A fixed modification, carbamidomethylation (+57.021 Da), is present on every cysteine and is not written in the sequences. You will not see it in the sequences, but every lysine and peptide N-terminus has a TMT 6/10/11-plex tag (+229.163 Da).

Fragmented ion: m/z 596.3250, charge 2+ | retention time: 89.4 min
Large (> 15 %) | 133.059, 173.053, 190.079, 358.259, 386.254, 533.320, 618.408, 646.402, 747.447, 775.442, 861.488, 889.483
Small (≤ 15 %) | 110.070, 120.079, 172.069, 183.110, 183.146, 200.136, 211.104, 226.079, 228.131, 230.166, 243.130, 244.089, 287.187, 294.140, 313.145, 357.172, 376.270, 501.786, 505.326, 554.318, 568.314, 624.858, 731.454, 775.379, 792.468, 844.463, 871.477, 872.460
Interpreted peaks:
133.06: y1 +N
190.08: y2 +G
287.19: b1 +G
386.25: b2 +V
533.32: b3 +F
646.40: b4 +L
775.44: b5 +E
889.48: b6 +N
172.07: y2-H2O
173.05: y2-NH3
871.48: b6-H2O
872.46: b6-NH3
358.26: a2
505.33: a3
618.41: a4
747.45: a5
861.49: a6
200.14: int. NL-CO
226.08: int. EN-H2O
228.13: int. NL
243.13: int. LE
244.09: int. EN
357.17: int. LEN
120.08: immonium F
230.17: tag ion
Sequence: GVFLENLGN
P(correct): 0.99
Mods: only the fixed ones
Chemical formula: C51[13C]4H87N12[15N]O16
Calculated mass: 1190.6498 Da
Explained intensity: 93%
Bond coverage: 8 of 8
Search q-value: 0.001
Neutral mass: 1190.635 Da
Termini: one end was not made by the enzyme

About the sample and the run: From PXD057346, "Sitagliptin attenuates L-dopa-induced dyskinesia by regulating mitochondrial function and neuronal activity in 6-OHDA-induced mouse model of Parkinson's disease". Sample: Mus musculus. Sample details: run type: fraction series; material: striatum; mixed conditions: vehicle + L-dopa and sitagliptin + L-dopa; fraction: fraction 01. Protein digestion was performed with trypsin. Instrument: Orbitrap Exploris 240 (fragmentation by HCD).